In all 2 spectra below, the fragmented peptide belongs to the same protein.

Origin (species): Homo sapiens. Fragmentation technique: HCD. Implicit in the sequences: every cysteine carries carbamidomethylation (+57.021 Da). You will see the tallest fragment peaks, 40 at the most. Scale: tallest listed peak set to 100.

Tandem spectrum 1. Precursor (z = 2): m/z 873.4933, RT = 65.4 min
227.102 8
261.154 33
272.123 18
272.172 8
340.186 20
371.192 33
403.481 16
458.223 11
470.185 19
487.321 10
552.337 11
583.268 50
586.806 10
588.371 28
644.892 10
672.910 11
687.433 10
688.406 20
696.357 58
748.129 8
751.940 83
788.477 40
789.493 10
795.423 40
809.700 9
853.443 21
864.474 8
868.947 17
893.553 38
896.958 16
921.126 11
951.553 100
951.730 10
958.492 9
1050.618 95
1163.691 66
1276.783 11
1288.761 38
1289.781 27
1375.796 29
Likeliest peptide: GADPELLVYTVTLINK [90%]
Assigned peaks: y2 at 261.154, y4 at 487.321, y5 at 588.371, y6 at 687.433, y7 at 788.477, y8 at 951.553, y9 at 1050.618, y10 at 1163.691, y11 at 1276.783, y13^2 at 751.940, b5 at 470.185, b6 at 583.268, b7 at 696.357, b8 at 795.423, b9 at 958.492, p-H2O^2 at 864.474, internal PE at 227.102, internal PEL at 340.186, internal PELLV at 552.337

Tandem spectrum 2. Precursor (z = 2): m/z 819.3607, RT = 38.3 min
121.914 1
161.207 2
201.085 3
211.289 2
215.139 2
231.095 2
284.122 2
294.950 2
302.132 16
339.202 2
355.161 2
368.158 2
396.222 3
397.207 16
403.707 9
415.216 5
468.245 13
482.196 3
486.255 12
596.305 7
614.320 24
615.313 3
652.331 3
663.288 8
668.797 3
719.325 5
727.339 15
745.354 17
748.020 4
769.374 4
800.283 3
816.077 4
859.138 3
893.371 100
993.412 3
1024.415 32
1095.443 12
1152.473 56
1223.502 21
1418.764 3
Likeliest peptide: AETLAGAMPNEAGGHPD [99%]
Assigned peaks: y2 at 231.095, y3 at 368.158, y5 at 482.196, y9 at 893.371, y10 at 1024.415, y11 at 1095.443, y12 at 1152.473, y13 at 1223.502, y14^2 at 668.797, y15^2 at 719.325, b2 at 201.085, b3 at 302.132, b4 at 415.216, b5 at 486.255, b7 at 614.320, b8 at 745.354, b3-H2O at 284.122, b4-H2O at 397.207, b5-H2O at 468.245, b7-H2O at 596.305, b8-H2O at 727.339, internal TL at 215.139

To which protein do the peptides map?
FH1/FH2 domain-containing protein 1 (FHOD1, Q9Y613).

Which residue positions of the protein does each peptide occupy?
GADPELLVYTVTLINK (268-283), AETLAGAMPNEAGGHPD (463-479).

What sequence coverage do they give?
The peptides cover 33 of the 1164 residues, i.e. 3%.